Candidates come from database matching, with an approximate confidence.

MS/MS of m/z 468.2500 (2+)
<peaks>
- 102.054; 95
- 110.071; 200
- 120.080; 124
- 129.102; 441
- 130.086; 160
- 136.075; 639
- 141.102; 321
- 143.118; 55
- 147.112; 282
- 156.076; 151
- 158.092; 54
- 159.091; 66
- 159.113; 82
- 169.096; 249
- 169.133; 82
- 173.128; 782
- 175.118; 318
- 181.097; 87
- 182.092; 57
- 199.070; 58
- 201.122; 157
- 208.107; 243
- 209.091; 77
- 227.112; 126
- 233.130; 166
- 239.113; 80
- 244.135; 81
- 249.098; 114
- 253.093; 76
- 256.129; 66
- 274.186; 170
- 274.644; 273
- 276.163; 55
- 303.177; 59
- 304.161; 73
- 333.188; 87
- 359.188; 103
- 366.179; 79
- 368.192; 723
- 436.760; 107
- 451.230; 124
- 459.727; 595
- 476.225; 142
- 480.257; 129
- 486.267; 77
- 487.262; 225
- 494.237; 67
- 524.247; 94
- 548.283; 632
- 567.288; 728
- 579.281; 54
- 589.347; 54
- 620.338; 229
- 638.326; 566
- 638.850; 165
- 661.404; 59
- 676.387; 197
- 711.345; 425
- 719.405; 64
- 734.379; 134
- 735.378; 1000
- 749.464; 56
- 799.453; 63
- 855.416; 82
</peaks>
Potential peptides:
#1 SIPASFGTR (firm, 99%)
Intensity explained: 37% | Bond coverage: 7 of 8 | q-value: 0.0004 | From protein: ATP-binding cassette sub-family A member 2 (ABCA2, Q9BZC7) | Position in protein: 1705-1713
Annotated peaks: 120.080 [imm F] | 158.092 [y1-NH3] | 173.128 [a2] | 175.118 [y1] | 201.122 [b2] | 256.129 [int PAS] | 276.163 [y2] | 333.188 [y3] | 359.188 [y7-H2O++] | 368.192 [y7++] | 480.257 [y4] | 567.288 [y5] | 638.326 [y6] | 735.378 [y7]

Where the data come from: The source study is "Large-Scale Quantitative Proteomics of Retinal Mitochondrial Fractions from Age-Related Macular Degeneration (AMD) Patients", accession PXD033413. Biological source: Homo sapiens. Sample details: material: retinal pigment epithelium, organelle-enriched fraction; clinical group: early AMD (Minnesota Grading System stage 2). Protease for the digest: trypsin. The data come from Orbitrap Fusion Lumos.